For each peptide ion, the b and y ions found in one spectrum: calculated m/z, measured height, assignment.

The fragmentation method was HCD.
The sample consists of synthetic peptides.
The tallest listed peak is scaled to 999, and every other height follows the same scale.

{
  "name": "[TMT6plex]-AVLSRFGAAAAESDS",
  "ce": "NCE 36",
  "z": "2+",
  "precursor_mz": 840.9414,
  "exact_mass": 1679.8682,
  "mz": [106.050, 221.077, 301.207, 308.109, 400.276, 437.151, 480.795, 508.189, 513.360, 516.314, 551.832, 579.226, 587.351, 600.392, 622.869, 687.391, 730.907, 756.493, 788.420, 925.390, 1031.620, 1081.491, 1102.657, 1168.523, 1173.694, 1244.731, 1281.607, 1373.774, 1380.675],
  "h": [30, 100, 410, 60, 290, 30, 30, 10, 150, 70, 160, 10, 270, 60, 270, 629, 180, 30, 999, 10, 20, 20, 40, 50, 40, 40, 80, 20, 70],
  "ion": ["y1", "y2", "b1", "y3", "b2", "y4", "b7²⁺", "y5", "b3", "b8²⁺", "b9²⁺", "y6", "b10²⁺", "b4", "b11²⁺", "b12²⁺", "b13²⁺", "b5", "b14²⁺", "y10", "b8", "y11", "b9", "y12", "b10", "b11", "y13", "b12", "y14"]
}

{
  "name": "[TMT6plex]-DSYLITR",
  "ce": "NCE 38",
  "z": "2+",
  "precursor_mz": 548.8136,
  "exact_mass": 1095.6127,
  "mz": [175.119, 276.167, 345.197, 389.251, 432.229, 502.335, 595.292, 665.398, 708.377, 752.430, 821.461, 922.508],
  "h": [999, 120, 300, 70, 190, 60, 709, 60, 969, 450, 330, 110],
  "ion": ["y1", "y2", "b1", "y3", "b2", "y4", "b3", "y5", "b4", "y6", "b5", "b6"]
}

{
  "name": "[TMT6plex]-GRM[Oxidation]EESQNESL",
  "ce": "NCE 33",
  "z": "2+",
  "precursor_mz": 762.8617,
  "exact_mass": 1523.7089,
  "mz": [132.102, 219.134, 287.192, 424.710, 443.293, 462.219, 468.226, 532.256, 589.277, 590.278, 653.798, 677.310, 697.314, 719.371, 848.413, 1063.504, 1177.547, 1306.589],
  "h": [80, 150, 20, 90, 50, 30, 30, 110, 230, 50, 999, 50, 649, 40, 60, 70, 50, 60],
  "ion": ["y1", "y2", "b1", "b5²⁺", "b2", "y4", "b6²⁺", "b7²⁺", "b8²⁺", "y5", "b9²⁺", "y6", "b10²⁺", "b4", "b5", "b7", "b8", "b9"]
}

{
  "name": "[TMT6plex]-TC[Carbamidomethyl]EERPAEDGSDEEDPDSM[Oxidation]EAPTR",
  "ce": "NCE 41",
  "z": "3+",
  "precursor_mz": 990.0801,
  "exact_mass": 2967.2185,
  "mz": [175.119, 331.218, 373.219, 444.257, 453.221, 491.249, 501.747, 537.266, 573.299, 601.787, 620.291, 659.301, 687.812, 731.328, 749.334, 788.841, 807.367, 853.362, 905.435, 917.884, 975.397, 1019.446, 1081.437, 1124.953, 1317.594],
  "h": [323, 176, 264, 676, 176, 162, 29, 44, 147, 162, 367, 999, 59, 73, 250, 705, 59, 191, 59, 191, 911, 88, 132, 44, 59],
  "ion": ["y1", "b1", "y3", "y4", "b5²⁺", "b2", "b6²⁺", "b7²⁺", "y5", "b8²⁺", "b3", "b9²⁺", "b10²⁺", "b11²⁺", "b4", "b12²⁺", "y7", "b13²⁺", "b5", "b14²⁺", "b15²⁺", "y9", "b17²⁺", "b18²⁺", "b9"]
}

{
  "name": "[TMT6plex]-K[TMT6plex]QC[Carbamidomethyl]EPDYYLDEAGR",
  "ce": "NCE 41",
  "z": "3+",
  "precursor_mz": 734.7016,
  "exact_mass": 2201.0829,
  "mz": [175.119, 232.140, 294.218, 303.178, 358.247, 432.220, 438.262, 502.784, 547.247, 551.310, 587.428, 608.823, 660.331, 690.355, 715.487, 771.887, 823.394, 875.517, 885.942, 986.458, 1004.560, 1014.493, 1101.485, 1198.537, 1216.640, 1327.580, 1379.703, 1487.611, 1615.669],
  "h": [290, 60, 70, 310, 100, 629, 160, 270, 130, 60, 70, 999, 120, 230, 30, 110, 120, 10, 70, 410, 50, 20, 70, 230, 40, 20, 10, 20, 20],
  "ion": ["y1", "y2", "b1²⁺", "y3", "b2²⁺", "y4", "b3²⁺", "b4²⁺", "y5", "b5²⁺", "b1", "b6²⁺", "y6", "b7²⁺", "b2", "b8²⁺", "y7", "b3", "b10²⁺", "y8", "b4", "b13²⁺", "y9", "y10", "b6", "y11", "b7", "y12", "y13"]
}

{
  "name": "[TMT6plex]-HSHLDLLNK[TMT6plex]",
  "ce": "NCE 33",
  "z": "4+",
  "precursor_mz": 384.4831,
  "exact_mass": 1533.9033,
  "mz": [273.815, 296.164, 352.706, 367.229, 376.276, 410.219, 416.260, 454.261, 466.761, 490.319, 591.320, 819.431],
  "h": [10, 120, 60, 70, 180, 999, 10, 30, 90, 220, 40, 20],
  "ion": ["b5³⁺", "b3²⁺", "b4²⁺", "b1", "y1", "b5²⁺", "y5²⁺", "b2", "b6²⁺", "y2", "b3", "b5"]
}

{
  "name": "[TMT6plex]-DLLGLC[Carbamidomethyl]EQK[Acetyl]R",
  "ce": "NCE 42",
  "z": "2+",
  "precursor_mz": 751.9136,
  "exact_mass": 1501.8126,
  "mz": [175.119, 345.197, 458.281, 473.283, 571.365, 602.326, 628.387, 741.471, 762.356, 875.440, 901.501, 932.462, 1030.544, 1045.546, 1158.603],
  "h": [410, 999, 450, 190, 280, 50, 500, 210, 50, 30, 70, 190, 60, 90, 230],
  "ion": ["y1", "b1", "b2", "y3", "b3", "y4", "b4", "b5", "y5", "y6", "b6", "y7", "b7", "y8", "b8"]
}

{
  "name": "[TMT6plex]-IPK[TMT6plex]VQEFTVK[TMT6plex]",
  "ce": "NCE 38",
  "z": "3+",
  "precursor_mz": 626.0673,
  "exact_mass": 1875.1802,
  "mz": [343.254, 376.276, 399.286, 448.820, 475.344, 512.850, 576.392, 577.371, 650.905, 701.429, 718.948, 723.460, 750.963, 767.474, 797.565, 852.503, 980.561, 1079.630],
  "h": [609, 250, 70, 100, 110, 120, 140, 200, 80, 100, 30, 140, 40, 999, 10, 100, 60, 30],
  "ion": ["b1", "y1", "b3²⁺", "b4²⁺", "y2", "b5²⁺", "y3", "b6²⁺", "b7²⁺", "b8²⁺", "y8²⁺", "y4", "b9²⁺", "y9²⁺", "b3", "y5", "y6", "y7"]
}

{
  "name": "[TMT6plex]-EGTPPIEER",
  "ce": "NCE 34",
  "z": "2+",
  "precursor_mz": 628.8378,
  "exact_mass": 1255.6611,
  "mz": [175.119, 304.162, 359.213, 370.701, 416.234, 433.204, 517.282, 546.288, 614.335, 643.341, 740.394, 824.472, 841.441, 898.463, 953.514, 1082.557],
  "h": [569, 999, 290, 10, 120, 30, 699, 10, 30, 40, 360, 190, 40, 240, 360, 160],
  "ion": ["y1", "y2", "b1", "y6²⁺", "b2", "y3", "b3", "y4", "b4", "y5", "y6", "b6", "y7", "y8", "b7", "b8"]
}